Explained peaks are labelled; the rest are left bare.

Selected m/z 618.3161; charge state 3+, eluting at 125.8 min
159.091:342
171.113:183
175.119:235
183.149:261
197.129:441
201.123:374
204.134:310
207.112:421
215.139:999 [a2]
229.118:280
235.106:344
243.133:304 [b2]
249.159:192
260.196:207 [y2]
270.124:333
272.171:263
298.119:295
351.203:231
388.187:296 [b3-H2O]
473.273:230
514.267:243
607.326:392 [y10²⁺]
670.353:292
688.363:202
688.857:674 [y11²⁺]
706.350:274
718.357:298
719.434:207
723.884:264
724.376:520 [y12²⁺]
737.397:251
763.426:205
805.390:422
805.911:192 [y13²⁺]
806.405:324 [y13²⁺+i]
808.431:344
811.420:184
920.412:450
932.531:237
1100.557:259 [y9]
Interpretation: ELYAYLDN(+0.98)ERPDILK, 0.75
Measured neutral mass: 1851.926 Da

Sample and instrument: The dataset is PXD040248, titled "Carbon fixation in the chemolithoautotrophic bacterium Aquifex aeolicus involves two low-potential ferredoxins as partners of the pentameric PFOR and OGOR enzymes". Sample from Aquifex aeolicus. Recorded for this sample: strain: VF5; material: cells; medium: SME mineral medium with thiosulfate under H2/CO2; time: late exponential phase; extract: total protein extract (5% SDS), S-Trap digestion. Peptides were generated by digestion with trypsin. Which instrument and fragmentation? Q Exactive and HCD.